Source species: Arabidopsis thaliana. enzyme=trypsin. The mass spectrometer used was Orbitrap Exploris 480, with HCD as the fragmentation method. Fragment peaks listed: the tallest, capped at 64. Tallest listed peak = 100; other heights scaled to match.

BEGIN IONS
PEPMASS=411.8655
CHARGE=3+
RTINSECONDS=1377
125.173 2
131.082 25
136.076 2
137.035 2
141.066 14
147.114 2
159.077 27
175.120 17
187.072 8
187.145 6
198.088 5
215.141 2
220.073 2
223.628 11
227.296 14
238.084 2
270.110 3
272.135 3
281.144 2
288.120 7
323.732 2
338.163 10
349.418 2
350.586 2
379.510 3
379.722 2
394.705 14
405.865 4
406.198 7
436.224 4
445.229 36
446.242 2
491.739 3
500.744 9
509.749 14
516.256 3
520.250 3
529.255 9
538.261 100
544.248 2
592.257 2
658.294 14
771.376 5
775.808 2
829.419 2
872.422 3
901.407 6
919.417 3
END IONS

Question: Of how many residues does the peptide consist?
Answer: Length: 11 residues.

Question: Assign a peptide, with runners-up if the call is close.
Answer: GTGETINDRDR (confidence 99%)

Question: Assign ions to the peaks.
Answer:
- y(1), 175.120
- y(3)²⁺, 223.628
- y(4)²⁺, 281.144
- y(5)²⁺, 338.163
- y(6)²⁺, 394.705
- y(7)²⁺, 445.229
- y(8)²⁺, 509.749
- y(9)²⁺, 538.261
- b(2), 159.077
- y(2)-H2O, 272.135
- y(4)-NH3, 544.248
- y(5)-NH3, 658.294
- y(6)-NH3, 771.376
- y(7)-NH3, 872.422
- y(7)-H2O²⁺, 436.224
- y(8)-H2O²⁺, 500.744
- y(9)-H2O²⁺, 529.255
- b(2)-H2O, 141.066
- b(3)-H2O, 198.088
- a(2), 131.082
- parent-H2O³⁺, 405.865
- internal-GE, 187.072
- internal-TI-CO, 187.145
- internal-TI, 215.141
- internal-TGE-H2O, 270.110
- internal-TGE, 288.120
- parent-H2O³⁺ 13C, 406.198

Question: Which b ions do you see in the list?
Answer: b2.

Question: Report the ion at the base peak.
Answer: mz=538.261; ion=y(9)²⁺; description=the last 9 residues (GETINDRDR), charge 2+

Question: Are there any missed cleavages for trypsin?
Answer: n = 1; after R9.